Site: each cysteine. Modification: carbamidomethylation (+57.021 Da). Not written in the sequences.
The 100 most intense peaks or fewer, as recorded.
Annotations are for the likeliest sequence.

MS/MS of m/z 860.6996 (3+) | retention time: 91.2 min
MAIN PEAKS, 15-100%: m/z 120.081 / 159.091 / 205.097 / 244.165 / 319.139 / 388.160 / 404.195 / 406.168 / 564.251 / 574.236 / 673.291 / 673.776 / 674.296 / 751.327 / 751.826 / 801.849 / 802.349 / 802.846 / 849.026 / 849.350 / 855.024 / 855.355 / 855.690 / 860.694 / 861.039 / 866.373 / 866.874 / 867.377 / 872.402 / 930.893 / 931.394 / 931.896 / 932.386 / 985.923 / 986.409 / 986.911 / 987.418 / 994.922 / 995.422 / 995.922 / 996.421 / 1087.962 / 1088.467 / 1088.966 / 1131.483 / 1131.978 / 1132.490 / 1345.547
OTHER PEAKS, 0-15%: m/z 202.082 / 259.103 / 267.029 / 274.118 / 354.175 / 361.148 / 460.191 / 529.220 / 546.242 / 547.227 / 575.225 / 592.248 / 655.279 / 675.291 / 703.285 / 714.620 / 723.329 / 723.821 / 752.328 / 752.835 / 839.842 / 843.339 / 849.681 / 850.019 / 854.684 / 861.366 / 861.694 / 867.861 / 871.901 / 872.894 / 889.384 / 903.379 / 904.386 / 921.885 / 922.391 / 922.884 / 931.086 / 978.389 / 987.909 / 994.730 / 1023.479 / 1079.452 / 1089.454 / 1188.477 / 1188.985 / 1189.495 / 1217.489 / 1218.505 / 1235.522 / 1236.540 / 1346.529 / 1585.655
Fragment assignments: 244.165 -> y2 | 404.195 -> y3 | 673.291 -> y6 | 903.379 -> y8 | 1345.547 -> y13 | 751.327 -> y14++ | 801.849 -> y15++ | 866.373 -> y16++ | 930.893 -> y17++ | 994.922 -> y18++ | 1087.962 -> y19++ | 1131.483 -> y20++ | 1188.477 -> y21++ | 205.097 -> b2 | 319.139 -> b3 | 406.168 -> b4 | 592.248 -> b5 | 849.350 -> b7 | 978.389 -> b8 | 1079.452 -> b9 | 1235.522 -> b10 | 1217.489 -> b22++ | 655.279 -> y6-H2O | 1585.655 -> y15-NH3 | 921.885 -> y17-H2O++ | 985.923 -> y18-H2O++ | 986.409 -> y18-NH3++ | 388.160 -> b4-H2O | 574.236 -> b5-H2O | 575.225 -> b5-NH3 | 703.285 -> b6-NH3 | 564.251 -> a5 | 854.684 -> p-H2O+++ | 855.024 -> p-NH3+++ | 860.694 -> p+++ | 202.082 -> internal NS | 259.103 -> internal GNS | 274.118 -> internal SW | 120.081 -> immonium F | 159.091 -> immonium W | 674.296 -> y6 isotope | 751.826 -> y14++ isotope | 752.328 -> y14++ 2nd isotope | 752.835 -> y14++ 3rd isotope | 802.349 -> y15++ isotope | 802.846 -> y15++ 2nd isotope | 855.355 -> p-NH3+++ isotope | 855.690 -> p-NH3+++ 2nd isotope | 866.874 -> y16++ isotope | 867.377 -> y16++ 2nd isotope | 904.386 -> y8 isotope | 922.391 -> y17-H2O++ isotope | 931.394 -> y17++ isotope | 931.896 -> y17++ 2nd isotope | 986.911 -> y18-NH3++ isotope | 987.418 -> y18-NH3++ 2nd isotope | 995.422 -> y18++ isotope | 995.922 -> y18++ 2nd isotope | 996.421 -> y18++ 3rd isotope | 1088.467 -> y19++ isotope | 1088.966 -> y19++ 2nd isotope | 1131.978 -> y20++ isotope | 1188.985 -> y21++ isotope | 1189.495 -> y21++ 2nd isotope
Rank 1: FGNSWQEETRPGCGATEPGDCPK, 0.99
Modified residues: only the fixed ones
Formula: C107H158N32O39S2
Theoretical neutral mass: 2579.0805 Da
Precursor error: -1.4 ppm
From protein: IgGFc-binding protein (FCGBP, Q9Y6R7)
Protein positions: 1028-1050
Taxon: Homo sapiens
Observed mass: 2579.077 Da
Order not fixed by the main ion series: F1-G2, P11-A15, T16-E17, P18-D20

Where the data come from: Sampled organism(s): Homo sapiens. The sample: material: colorectal tissue, microdissected cells (FFPE); clinical group: normal mucosa. Which fragmentation method? HCD.